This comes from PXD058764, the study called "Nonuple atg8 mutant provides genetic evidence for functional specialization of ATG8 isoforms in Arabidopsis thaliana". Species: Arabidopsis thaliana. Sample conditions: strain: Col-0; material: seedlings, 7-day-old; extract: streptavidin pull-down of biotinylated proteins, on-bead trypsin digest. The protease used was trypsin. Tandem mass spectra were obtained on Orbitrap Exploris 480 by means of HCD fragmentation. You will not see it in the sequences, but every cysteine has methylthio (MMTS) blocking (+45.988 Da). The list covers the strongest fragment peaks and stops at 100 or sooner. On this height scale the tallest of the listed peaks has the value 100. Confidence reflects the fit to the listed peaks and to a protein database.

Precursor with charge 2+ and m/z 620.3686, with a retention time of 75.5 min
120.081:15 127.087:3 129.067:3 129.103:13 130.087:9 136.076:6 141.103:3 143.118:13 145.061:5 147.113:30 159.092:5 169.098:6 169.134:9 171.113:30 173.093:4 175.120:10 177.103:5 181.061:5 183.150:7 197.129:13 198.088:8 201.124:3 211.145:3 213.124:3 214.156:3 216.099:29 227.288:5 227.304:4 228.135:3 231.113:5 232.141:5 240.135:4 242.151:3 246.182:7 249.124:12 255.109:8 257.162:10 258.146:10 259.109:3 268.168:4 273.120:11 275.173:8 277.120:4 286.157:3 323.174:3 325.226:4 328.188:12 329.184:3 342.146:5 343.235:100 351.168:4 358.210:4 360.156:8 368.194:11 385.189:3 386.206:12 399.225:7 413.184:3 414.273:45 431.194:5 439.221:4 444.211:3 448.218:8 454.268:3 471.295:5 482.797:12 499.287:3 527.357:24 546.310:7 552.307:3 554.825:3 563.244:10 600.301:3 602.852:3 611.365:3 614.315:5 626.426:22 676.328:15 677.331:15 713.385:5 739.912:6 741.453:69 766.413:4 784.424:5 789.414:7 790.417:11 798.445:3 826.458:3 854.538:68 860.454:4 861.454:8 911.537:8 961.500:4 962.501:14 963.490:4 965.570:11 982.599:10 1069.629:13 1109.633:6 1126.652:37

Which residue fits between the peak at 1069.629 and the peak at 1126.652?
Gap: 57.023 | Match: glycine (G) | Residue mass: 57.021

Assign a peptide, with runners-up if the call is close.
LGSQLDVLAPVK
Confidence: 0.99

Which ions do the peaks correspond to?
129.103 (y1-H2O+), 130.087 (y1-NH3+), 141.103 (int. AP-CO), 143.118 (a2+), 145.061 (int. GS), 147.113 (y1+), 169.098 (int. AP), 169.134 (int. PV-CO), 171.113 (b2+), 197.129 (int. PV), 198.088 (int. SQ-H2O), 214.156 (int. QL-CO), 216.099 (int. SQ), 240.135 (b3-H2O+), 242.151 (int. QL), 246.182 (y2+), 255.109 (int. GSQ-H2O), 258.146 (b3+), 268.168 (int. APV), 273.120 (int. GSQ), 325.226 (y3-H2O+), 328.188 (int. LDV), 329.184 (int. SQL), 343.235 (y3+), 358.210 (a4+), 368.194 (b4-H2O+), 386.206 (b4+), 399.225 (int. DVLA), 414.273 (y4+), 444.211 (int. SQLD), 471.295 (a5+), 482.797 (y9-H2O++), 499.287 (b5+), 527.357 (y5+), 554.825 (y11-H2O++), 611.365 (precursor-H2O++), 614.315 (b6+), 626.426 (y6+), 713.385 (b7+), 741.453 (y7+), 854.538 (y8+), 965.570 (y9-NH3+), 982.599 (y9+), 1069.629 (y10+), 1109.633 (y11-NH3+), 1126.652 (y11+)

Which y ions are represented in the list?
y1, y2, y3, y4, y5, y6, y7, y8, y9, y10 and y11.